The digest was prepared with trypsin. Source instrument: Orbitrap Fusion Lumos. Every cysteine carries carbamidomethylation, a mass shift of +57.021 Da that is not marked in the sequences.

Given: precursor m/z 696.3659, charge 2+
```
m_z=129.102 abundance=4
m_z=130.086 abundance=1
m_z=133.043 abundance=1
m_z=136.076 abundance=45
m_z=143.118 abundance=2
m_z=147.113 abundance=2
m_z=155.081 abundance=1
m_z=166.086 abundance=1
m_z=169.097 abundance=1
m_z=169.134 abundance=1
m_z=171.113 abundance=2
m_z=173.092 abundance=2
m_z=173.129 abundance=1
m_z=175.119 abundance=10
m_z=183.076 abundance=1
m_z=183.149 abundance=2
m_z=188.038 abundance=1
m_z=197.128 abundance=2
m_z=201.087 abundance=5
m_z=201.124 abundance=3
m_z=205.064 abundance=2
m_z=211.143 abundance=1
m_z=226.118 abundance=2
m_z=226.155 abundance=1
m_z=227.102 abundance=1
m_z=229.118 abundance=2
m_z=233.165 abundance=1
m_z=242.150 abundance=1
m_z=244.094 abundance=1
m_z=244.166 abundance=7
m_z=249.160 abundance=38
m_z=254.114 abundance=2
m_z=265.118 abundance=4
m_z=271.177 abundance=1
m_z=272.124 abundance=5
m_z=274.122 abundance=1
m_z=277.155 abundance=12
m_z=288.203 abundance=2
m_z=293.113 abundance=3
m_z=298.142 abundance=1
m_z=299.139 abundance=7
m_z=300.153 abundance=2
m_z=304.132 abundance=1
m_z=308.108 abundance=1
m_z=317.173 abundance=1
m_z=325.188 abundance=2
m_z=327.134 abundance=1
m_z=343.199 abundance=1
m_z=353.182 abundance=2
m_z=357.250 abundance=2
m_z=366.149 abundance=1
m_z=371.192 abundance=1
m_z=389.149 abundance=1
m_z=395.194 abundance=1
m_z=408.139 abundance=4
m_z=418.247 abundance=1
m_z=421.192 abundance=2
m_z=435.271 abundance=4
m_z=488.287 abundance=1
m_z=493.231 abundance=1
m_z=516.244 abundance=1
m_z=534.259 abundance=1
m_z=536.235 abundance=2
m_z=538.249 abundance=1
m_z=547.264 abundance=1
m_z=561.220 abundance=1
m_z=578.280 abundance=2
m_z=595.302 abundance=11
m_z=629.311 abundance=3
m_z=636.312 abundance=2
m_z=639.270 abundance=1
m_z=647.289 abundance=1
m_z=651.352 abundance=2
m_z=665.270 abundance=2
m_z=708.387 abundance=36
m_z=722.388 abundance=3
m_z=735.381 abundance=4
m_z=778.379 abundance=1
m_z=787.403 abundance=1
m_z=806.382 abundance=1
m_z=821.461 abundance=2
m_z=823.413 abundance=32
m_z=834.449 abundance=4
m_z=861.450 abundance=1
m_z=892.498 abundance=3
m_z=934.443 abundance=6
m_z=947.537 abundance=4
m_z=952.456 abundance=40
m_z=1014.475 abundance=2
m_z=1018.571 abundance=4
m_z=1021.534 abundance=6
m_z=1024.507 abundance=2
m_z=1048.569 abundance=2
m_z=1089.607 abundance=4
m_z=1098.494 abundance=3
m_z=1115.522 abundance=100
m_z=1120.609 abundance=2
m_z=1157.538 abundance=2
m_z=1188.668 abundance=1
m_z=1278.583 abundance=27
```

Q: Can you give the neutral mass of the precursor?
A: First m/z − 1.00728, then × 2: 1390.717 Da.

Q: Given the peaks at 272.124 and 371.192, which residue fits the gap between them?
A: Taking the difference yields 99.068, in agreement with valine (V), residue mass 99.068.

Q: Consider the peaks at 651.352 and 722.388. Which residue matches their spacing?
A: That is a gap of 71.036, so it matches alanine (A) (residue mass 71.037).

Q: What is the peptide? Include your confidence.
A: EAAVEAVAYMLPK (confidence 99%)

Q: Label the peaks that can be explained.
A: 136.076 = Imm-Y; 244.166 = y2; 1021.534 = y9; 272.124 = b3; 201.087 = b2; 129.102 = y1-H2O; 892.498 = y8; 722.388 = y6; 173.092 = a2; 147.113 = y1; 353.182 = b4-H2O; 821.461 = y7; 651.352 = y5; 254.114 = b3-H2O; 357.250 = y3; 1120.609 = y10; 226.155 = y2-H2O; 488.287 = y4; 371.192 = b4; 343.199 = a4; 183.076 = b2-H2O; 130.086 = y1-NH3
Further peaks fit a co-eluting peptide: IYYEDLCFIR [z=2] - 175.119 = y1; 277.155 = b2; 288.203 = y2; 435.271 = y3; 595.302 = y4; 708.387 = y5; 823.413 = y6; 952.456 = y7; 1115.522 = y8; 1278.583 = y9